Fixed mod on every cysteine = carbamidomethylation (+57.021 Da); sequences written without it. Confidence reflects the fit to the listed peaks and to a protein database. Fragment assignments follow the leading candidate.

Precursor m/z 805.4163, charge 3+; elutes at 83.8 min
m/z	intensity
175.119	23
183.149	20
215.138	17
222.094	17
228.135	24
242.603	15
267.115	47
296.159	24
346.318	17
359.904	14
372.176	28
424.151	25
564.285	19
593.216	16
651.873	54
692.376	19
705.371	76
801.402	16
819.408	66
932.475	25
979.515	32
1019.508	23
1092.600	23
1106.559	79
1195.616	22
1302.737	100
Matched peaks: y1 175.119; y4 564.285; y5 692.376; y8 979.515; y9 1092.600; y11 1302.737; y11 2+ 651.873; b3 424.151; a2 267.115; internal-LEE 372.176
Sequence: MYEAFLEEVPLLSSLKPYER
Posterior probability: 0.90
Alternative assignments: none
PTMs: none | Elemental formula: C112H172N24O33S | Theoretical neutral mass: 2413.2239 Da | Precursor error: +1.3 ppm | Intensity explained: 44% | From protein: cAMP-dependent protein kinase regulatory subunit (ASPBRDRAFT_43348, A0A1L9UJU7) | Position in protein: 282-301 | Species: Aspergillus brasiliensis | Observed mass: 2413.227 Da | Order not shown by the fragments: M1-E3, A4-V9, P10-L11, S13-L15, P17-E19

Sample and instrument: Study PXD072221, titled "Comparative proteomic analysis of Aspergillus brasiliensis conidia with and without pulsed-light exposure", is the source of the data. The sample is from Aspergillus brasiliensis CBS 101740. Sample conditions: strain: CBS 101740; material: conidia; treatment: pulsed light; dose: 1.24 J/cm2. Proteins were cut into peptides with trypsin. The experiment used Q Exactive HF as its mass spectrometer.